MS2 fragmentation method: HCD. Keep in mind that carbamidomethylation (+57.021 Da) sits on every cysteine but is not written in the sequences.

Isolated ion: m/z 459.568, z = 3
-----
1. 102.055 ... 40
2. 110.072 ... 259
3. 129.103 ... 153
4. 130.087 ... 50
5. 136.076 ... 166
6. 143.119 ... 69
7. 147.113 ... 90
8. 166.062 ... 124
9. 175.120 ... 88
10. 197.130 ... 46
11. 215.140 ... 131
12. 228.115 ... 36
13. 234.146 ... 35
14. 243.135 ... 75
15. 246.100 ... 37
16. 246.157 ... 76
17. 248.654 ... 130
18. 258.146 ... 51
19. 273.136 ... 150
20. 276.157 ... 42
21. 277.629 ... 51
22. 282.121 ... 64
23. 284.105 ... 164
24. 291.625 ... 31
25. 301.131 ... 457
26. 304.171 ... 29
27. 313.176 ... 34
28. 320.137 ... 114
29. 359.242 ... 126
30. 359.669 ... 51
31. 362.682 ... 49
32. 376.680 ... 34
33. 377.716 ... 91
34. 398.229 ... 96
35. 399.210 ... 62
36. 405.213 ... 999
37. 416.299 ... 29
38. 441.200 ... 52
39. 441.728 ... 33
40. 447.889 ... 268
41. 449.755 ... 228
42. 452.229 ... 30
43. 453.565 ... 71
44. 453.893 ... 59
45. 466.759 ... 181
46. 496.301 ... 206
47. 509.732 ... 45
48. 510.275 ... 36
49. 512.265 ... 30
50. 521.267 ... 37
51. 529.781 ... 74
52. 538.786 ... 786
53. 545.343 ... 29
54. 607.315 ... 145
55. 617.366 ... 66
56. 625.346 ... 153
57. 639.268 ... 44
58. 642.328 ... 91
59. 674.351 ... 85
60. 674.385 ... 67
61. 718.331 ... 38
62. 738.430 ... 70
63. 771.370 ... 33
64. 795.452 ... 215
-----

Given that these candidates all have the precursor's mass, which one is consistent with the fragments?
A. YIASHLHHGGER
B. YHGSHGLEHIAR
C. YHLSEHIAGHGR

The answer is B. b and y ions matched in the spectrum: 2 for A, 21 for B and 4 for C.

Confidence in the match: very strong, 99%
Assignments:
175.120: y1
246.157: y2
359.242: y3
496.301: y4
248.654: y4^2
625.346: y5
313.176: y5^2
738.430: y6
795.452: y7
398.229: y7^2
466.759: y8^2
510.275: y9^2
538.786: y10^2
607.315: y11^2
405.213: y11^3
301.131: b2
291.625: b5^2
639.268: b6
320.137: b6^2
376.680: b7^2
441.200: b8^2
509.732: b9^2
304.171: y5-H2O^2
529.781: y10-H2O^2
273.136: a2
453.565: prec-H2O^3
453.893: prec-NH3^3
215.140: LE-CO internal
243.135: LE internal
282.121: HGS internal
102.055: immonium E
110.072: immonium H
136.076: immonium Y